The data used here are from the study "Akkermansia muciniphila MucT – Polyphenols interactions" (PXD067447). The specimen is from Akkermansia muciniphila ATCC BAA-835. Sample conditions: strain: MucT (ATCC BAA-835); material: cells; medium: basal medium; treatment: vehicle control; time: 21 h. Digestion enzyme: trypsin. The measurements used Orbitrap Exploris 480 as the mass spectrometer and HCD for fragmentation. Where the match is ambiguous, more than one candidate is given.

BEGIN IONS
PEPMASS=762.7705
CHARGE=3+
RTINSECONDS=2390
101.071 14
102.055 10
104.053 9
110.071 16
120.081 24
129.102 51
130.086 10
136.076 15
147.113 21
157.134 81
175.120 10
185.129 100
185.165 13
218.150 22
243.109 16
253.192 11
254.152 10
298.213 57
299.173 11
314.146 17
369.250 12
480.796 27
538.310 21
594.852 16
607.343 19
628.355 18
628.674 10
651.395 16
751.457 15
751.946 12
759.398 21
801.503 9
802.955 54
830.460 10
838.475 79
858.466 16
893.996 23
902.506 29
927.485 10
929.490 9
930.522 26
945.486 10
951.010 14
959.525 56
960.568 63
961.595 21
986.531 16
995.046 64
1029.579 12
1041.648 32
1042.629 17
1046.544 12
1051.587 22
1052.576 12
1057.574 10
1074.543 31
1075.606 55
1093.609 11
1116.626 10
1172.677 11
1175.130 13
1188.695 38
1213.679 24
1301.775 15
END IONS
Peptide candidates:
  ALLANQACSLILN[Deamidated]GRITTTLAK [strong, 95%]
Modified residues: deamidation on N13 | Monoisotopic mass: 2285.2777 Da | Explained intensity: 63% | Cleavages seen: 13 of 21 | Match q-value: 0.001 | Protein's organism: Akkermansia muciniphila | Observed mass: 2285.290 Da | Order not shown by the fragments: A1-L2, S9-L10, G14-L20
Matched peaks:
- 147.113: y(1)
- 218.150: y(2)
- 480.796: y(9)(2+)
- 1075.606: y(10)
- 538.310: y(10)(2+)
- 1188.695: y(11)
- 594.852: y(11)(2+)
- 1301.775: y(12)
- 651.395: y(12)(2+)
- 751.457: y(14)(2+)
- 802.955: y(15)(2+)
- 838.475: y(16)(2+)
- 902.506: y(17)(2+)
- 959.525: y(18)(2+)
- 995.046: y(19)(2+)
- 1051.587: y(20)(2+)
- 185.129: b(2)
- 298.213: b(3)
- 369.250: b(4)
- 129.102: y(1)-H2O
- 130.086: y(1)-NH3
- 893.996: y(17)-NH3(2+)
- 951.010: y(18)-NH3(2+)
- 986.531: y(19)-NH3(2+)
- 157.134: a(2)
- 243.109: NQ internal
- 299.173: LAN internal
- 314.146: ANQ internal
- 101.071: Imm-Q